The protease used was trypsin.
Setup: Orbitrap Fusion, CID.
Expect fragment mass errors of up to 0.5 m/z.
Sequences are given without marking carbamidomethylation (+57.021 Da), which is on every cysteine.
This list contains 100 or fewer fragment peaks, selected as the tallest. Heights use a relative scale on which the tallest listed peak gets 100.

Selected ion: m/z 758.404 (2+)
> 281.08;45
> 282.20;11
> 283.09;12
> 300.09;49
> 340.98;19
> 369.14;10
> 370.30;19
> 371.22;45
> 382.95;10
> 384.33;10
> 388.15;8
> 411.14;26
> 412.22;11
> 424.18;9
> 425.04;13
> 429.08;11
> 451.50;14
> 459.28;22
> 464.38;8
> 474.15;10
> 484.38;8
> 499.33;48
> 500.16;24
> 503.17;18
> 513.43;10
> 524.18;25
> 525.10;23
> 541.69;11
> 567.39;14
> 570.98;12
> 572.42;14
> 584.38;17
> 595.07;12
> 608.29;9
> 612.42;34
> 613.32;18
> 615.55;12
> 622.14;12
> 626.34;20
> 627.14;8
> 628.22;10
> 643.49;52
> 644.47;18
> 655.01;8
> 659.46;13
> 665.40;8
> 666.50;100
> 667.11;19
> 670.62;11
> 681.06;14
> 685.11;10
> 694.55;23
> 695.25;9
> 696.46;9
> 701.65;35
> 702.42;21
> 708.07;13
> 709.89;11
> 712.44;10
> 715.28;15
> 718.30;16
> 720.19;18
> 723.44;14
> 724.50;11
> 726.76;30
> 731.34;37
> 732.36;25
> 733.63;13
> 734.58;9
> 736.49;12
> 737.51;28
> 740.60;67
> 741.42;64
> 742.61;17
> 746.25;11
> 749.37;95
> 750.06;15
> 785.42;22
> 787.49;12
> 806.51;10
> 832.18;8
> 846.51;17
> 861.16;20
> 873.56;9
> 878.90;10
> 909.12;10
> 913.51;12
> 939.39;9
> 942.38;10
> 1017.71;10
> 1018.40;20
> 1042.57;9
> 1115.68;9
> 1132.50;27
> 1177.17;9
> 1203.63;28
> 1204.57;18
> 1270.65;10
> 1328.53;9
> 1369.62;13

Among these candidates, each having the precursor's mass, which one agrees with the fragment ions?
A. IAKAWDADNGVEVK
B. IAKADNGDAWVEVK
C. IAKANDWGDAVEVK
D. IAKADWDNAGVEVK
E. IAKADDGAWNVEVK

IAKADNGDAWVEVK, listed as B. Count of matched b and y ions: 11 for A, 20 for B, 14 for C, 13 for D and 17 for E.

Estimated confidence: high, 99%
Annotation: 666.50 [y12(2+)], 749.37 [precursor-H2O(2+)], 499.33 [b5], 731.34 [y6], 1203.63 [y11], 1132.50 [y10], 785.42 [b8], 1204.57 [y11 13C], 613.32 [b6], 846.51 [y7], 1369.62 [b13], 1270.65 [b12], 384.33 [b4], 1042.57 [b10]